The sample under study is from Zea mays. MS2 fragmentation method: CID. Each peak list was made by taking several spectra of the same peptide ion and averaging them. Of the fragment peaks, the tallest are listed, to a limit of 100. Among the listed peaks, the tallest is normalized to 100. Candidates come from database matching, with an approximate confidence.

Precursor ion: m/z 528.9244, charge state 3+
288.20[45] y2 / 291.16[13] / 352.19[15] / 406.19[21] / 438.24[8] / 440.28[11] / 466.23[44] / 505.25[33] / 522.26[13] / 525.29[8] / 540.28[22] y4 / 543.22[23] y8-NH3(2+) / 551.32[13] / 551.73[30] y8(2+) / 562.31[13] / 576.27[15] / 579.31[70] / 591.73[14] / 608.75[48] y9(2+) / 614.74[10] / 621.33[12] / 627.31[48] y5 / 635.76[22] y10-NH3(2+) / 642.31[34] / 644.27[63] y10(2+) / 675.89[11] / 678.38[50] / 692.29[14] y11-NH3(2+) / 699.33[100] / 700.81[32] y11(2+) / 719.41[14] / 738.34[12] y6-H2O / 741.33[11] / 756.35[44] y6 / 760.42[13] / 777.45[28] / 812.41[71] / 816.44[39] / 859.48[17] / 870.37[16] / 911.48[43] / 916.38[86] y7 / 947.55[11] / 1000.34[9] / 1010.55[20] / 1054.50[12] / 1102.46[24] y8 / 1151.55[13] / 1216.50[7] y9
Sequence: ALIANWC[+57.0215]ESHDIR
Certainty: confident, 99%
Mods: carbamidomethylation on C7; Theoretical neutral mass: 1583.7515 Da